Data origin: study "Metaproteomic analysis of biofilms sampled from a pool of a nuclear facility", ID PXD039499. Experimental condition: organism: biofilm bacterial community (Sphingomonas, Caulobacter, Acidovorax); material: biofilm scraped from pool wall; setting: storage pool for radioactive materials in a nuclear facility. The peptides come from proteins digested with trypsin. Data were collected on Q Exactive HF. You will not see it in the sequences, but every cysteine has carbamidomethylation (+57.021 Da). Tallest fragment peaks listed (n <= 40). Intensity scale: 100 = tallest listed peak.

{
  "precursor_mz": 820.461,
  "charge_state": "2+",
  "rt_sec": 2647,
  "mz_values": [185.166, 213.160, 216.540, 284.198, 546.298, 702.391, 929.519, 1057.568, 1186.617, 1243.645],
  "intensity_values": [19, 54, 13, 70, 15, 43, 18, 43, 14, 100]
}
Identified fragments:
546.30  y5
702.39  y7 +GV
929.52  y9 +NL
1057.57  y11 +GA
1186.62  y12 +E
1243.65  y13 +G
213.16  b2 +VI
284.20  b3 +A
185.17  a2
Proposed peptide: VIAIGEGANLGVTQAAR
Conf.: 99%
Modifications: none
Chemical formula: C70H122N22O23
Explained intensity: 97%
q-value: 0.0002
Order taken from the database: V1-I2, G7-A8, N9-L10, G11-V12, T13-R17